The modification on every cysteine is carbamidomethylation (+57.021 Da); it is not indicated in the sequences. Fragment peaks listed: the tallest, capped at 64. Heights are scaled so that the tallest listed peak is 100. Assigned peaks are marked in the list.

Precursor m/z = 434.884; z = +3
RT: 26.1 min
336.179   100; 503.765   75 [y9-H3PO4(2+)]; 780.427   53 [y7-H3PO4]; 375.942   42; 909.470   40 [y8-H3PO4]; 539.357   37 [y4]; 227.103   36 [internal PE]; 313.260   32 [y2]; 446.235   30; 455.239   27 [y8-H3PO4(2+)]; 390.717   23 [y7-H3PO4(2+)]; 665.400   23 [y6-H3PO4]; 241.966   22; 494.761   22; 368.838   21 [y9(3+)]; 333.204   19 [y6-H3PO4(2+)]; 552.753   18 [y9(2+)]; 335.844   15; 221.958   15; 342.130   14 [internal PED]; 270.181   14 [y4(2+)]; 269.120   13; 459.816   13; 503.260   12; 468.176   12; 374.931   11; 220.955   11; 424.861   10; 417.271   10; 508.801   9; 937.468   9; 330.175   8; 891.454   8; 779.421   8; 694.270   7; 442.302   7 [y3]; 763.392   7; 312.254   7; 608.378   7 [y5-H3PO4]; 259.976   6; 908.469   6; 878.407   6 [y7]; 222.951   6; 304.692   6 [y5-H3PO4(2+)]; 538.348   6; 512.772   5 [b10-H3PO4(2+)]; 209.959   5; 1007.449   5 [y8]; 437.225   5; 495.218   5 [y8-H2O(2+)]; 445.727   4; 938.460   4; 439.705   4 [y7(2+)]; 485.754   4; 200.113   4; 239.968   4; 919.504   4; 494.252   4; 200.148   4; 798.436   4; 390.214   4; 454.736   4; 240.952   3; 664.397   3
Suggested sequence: VVPEDGS[Phospho]PEK[Label:2H(4)]R[Label:13C(6)] (near certain, 99%)
Theoretical neutral mass: 1301.6262 Da; Explained intensity: 49%; Backbone bonds with an ion: 6 of 10; Organism: Homo sapiens

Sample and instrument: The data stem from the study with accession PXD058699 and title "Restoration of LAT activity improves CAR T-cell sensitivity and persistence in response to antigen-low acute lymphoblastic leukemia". Material from Homo sapiens was analysed. Conditions of this sample: strain: Jurkat (CD22BBz CAR clone) co-incubated with NALM6; material: cells; time: 15 min co-incubation; extract: phosphopeptides (TiO2 and Fe-NTA enrichment); fraction: high pH fraction 11. Cleaved with trypsin. Note that the data were acquired on Q Exactive HF-X with HCD fragmentation.